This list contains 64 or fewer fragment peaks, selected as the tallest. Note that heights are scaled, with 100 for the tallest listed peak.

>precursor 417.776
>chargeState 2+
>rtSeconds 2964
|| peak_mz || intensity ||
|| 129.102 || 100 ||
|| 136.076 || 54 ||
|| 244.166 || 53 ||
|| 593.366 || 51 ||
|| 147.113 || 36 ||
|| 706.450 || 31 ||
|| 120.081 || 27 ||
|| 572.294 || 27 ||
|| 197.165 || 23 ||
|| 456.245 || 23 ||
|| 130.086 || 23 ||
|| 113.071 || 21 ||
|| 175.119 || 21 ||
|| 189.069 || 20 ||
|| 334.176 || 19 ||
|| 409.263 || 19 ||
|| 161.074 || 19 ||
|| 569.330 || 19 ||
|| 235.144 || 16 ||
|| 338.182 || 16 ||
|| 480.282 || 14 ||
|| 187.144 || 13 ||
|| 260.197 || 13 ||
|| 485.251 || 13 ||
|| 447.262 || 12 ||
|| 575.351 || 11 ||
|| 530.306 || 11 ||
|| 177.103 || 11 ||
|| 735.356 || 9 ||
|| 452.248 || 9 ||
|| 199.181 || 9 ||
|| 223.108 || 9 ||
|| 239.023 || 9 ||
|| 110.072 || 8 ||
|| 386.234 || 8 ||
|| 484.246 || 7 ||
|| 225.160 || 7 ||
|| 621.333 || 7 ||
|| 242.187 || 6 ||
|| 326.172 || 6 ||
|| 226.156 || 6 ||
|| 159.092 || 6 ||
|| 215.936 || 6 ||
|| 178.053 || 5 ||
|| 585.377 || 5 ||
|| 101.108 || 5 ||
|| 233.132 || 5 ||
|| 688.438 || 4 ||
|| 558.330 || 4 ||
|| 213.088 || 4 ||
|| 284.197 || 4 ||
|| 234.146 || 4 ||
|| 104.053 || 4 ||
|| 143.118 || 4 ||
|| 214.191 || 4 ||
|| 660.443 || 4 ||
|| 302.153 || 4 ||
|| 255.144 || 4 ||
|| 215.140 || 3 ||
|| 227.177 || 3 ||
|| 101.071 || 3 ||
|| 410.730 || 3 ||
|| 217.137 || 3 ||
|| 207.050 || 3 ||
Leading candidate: KILGYIK
Probability correct: 50%
Runners-up: KLLGYLK (prob. 50%)
I/L variants: identical fragment masses.
Measured neutral mass: 833.537 Da
Explained peaks (best match): 129.102 [y1-H2O] | 136.076 [imm. Y] | 593.366 [y5] | 147.113 [y1] | 706.450 [y6] | 130.086 [y1-NH3] | 334.176 [internal LGY] | 409.263 [p-NH3²⁺] | 480.282 [y4] | 260.197 [y2] | 447.262 [internal ILGY] | 575.351 [b5] | 225.160 [b2-NH3] | 242.187 [b2] | 101.108 [a1] | 688.438 [b6] | 558.330 [b5-NH3] | 284.197 [internal ILG] | 214.191 [a2] | 660.443 [a6]

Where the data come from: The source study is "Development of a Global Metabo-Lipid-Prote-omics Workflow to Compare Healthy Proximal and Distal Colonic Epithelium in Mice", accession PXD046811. The sample material stems from Mus musculus. Recorded for this sample: genotype: wild type; health: healthy. Protease used: trypsin. Fragmentation was carried out by HCD, with Q Exactive HF-X as the instrument.